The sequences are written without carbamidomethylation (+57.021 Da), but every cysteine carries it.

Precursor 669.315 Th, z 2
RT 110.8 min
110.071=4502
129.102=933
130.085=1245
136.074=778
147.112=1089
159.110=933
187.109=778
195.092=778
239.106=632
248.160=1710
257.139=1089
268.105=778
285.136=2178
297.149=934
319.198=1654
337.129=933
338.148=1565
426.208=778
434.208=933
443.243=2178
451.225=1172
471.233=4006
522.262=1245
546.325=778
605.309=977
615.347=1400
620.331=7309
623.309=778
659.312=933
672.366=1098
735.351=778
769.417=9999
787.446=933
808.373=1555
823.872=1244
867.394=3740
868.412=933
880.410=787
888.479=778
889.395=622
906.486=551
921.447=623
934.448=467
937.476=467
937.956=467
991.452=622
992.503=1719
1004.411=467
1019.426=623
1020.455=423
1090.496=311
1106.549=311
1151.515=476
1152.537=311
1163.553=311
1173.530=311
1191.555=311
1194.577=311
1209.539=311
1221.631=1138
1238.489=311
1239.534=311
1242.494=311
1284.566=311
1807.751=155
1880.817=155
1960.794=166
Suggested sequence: SVFHPGS(+79.97)NLATK, probability 99%
Chemical formula: C56H89N16O20P
Matched intensity: 64%
Measured neutral mass: 1336.615 Da
Stretches of unproven order: S1-V2, F3-H4, P5-S7, N8-L9
Ions assigned: 110.071 = Imm-H; 129.102 = y1-H2O+; 130.085 = y1-NH3+; 147.112 = y1+; 159.110 = a2+; 187.109 = b2+; 248.160 = y2+; 257.139 = int. FH-CO; 285.136 = int. FH; 319.198 = y3+; 434.208 = y8++; 471.233 = b4+; 546.325 = y5+; 615.347 = y6-H3PO4+; 620.331 = prec-H3PO4++; 672.366 = y7-H3PO4+; 769.417 = y8-H3PO4+; 808.373 = b8-H3PO4+; 867.394 = y8+; 906.486 = y9-H3PO4+; 921.447 = b9-H3PO4+; 992.503 = b10-H3PO4+; 1019.426 = b9+; 1151.515 = y10+; 1173.530 = b11-H2O+

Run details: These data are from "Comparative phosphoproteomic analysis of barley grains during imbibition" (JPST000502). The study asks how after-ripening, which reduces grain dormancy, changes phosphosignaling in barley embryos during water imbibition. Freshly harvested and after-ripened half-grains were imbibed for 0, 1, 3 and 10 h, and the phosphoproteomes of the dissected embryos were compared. Recorded for this sample: organism: Hordeum vulgare; strain: Golden Promise; material: embryo; extract: phosphopeptide enrichment (HAMMOC, titania). The protein sample was treated with trypsin for digestion. Instrument of acquisition: TripleTOF 5600.